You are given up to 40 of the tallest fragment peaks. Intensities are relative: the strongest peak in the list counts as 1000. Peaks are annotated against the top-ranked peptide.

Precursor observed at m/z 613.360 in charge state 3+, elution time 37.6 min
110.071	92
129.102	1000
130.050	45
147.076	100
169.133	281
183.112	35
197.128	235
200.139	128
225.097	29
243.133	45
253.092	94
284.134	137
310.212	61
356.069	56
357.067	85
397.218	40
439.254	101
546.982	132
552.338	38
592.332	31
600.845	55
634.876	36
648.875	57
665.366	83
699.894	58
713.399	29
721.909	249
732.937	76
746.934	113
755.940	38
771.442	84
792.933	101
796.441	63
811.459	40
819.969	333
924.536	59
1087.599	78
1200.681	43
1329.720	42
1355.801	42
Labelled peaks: 147.076 y1; 284.134 y2; 397.218 y3; 796.441 y7; 924.536 y8; 1087.599 y9; 1200.681 y10; 600.845 y10 2+; 1329.720 y11; 665.366 y11 2+; 721.909 y12 2+; 771.442 y13 2+; 819.969 y14 2+; 546.982 y14 3+; 200.139 b2; 130.050 y1-NH3; 592.332 y10-NH3 2+; 713.399 y12-NH3 2+; 811.459 y14-NH3 2+; 183.112 b2-NH3; 634.876 b11-NH3 2+; 169.133 internal-PV-CO; 197.128 internal-PV; 243.133 internal-IE; 310.212 internal-PVI; 439.254 internal-PVIE; 552.338 internal-PVIEL; 110.071 imm H
Call: AKPVIELYKSRGVLHQ (confident)
Source protein: Adenylate kinase 4, mitochondrial (AK4, P27144)
Protein's organism: Homo sapiens

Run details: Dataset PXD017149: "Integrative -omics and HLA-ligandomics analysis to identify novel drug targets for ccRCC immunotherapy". Origin (species): Homo sapiens. Was there a digestion step? No, the peptides were measured without protease treatment. MS instrument: LTQ Orbitrap | fragmentation: HCD.